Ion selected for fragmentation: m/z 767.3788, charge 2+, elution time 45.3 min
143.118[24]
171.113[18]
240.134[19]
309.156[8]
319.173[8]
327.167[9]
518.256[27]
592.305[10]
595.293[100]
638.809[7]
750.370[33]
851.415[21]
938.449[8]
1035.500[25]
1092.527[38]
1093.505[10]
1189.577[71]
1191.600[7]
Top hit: GLSSPGPSTSASSVGSR
Confidence: 99%
Precursor mass error: -0.0 ppm | Explained intensity: 94% | Cleavages seen: 10 of 16 | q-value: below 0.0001 | Protein's organism: Chlamydomonas reinhardtii
Peaks accounted for: y(3) 319.173; y(6) 592.305; y(8) 750.370; y(9) 851.415; y(10) 938.449; y(11) 1035.500; y(11)++ 518.256; y(12) 1092.527; y(13) 1189.577; y(13)++ 595.293; y(14)++ 638.809; b(2) 171.113; b(3)-H2O 240.134; b(4)-H2O 327.167; a(2) 143.118

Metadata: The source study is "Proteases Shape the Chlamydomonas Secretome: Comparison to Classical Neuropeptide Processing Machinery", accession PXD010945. The sample material stems from Chlamydomonas reinhardtii. Conditions of this sample: material: soluble secretome of mating gametes; extract: SDS-PAGE gel slice, tryptic digest. Proteins were cut into peptides with trypsin. Measured on Orbitrap Fusion.